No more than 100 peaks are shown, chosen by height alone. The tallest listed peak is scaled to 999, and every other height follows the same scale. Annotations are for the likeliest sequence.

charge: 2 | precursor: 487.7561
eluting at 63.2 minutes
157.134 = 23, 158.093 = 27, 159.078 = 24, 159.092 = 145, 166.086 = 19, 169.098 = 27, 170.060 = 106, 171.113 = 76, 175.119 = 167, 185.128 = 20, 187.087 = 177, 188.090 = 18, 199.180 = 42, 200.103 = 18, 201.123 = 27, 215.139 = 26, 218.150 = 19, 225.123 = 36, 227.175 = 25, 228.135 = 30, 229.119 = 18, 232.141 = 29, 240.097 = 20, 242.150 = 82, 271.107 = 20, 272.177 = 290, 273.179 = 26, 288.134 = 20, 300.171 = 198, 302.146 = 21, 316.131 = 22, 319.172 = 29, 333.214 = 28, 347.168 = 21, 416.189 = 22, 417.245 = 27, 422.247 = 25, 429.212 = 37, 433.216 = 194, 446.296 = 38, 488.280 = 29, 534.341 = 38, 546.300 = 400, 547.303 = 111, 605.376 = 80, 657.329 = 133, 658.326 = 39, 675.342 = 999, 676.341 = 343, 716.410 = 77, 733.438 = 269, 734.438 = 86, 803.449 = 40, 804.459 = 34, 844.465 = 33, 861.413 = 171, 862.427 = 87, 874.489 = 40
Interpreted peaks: 175.119 -> y1 +R; 232.141 -> y2 +G; 319.172 -> y3 +S; 433.216 -> y4 +N; 546.300 -> y5 +I; 675.342 -> y6 +E; 861.413 -> y7 +W; 300.171 -> b2 +LW; 429.212 -> b3 +E; 158.093 -> y1-NH3; 302.146 -> y3-NH3; 416.189 -> y4-NH3; 657.329 -> y6-H2O; 272.177 -> a2; 228.135 -> IN internal; 288.134 -> WE-CO internal; 316.131 -> WE internal; 159.092 -> imm(W); 273.179 -> a2 isotope; 547.303 -> y5 isotope; 658.326 -> y6-H2O isotope; 676.341 -> y6 isotope
Best candidate: LWEINSGR - secure, 99%
Modified residues: none
Monoisotopic mass: 973.4981 Da
Error: -0.5 ppm
Cleavages seen: 7 of 7
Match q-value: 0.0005

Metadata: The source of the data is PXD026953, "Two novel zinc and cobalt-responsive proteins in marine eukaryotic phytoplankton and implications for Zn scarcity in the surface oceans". Experimental condition: organism: Thalassiosira pseudonana; strain: CCMP1335; material: whole cells; treatment: cobalt added (no zinc); time: log phase; medium: EDTA-buffered trace metal seawater medium. Digestion was done with trypsin. Note that the instrument was Q Exactive.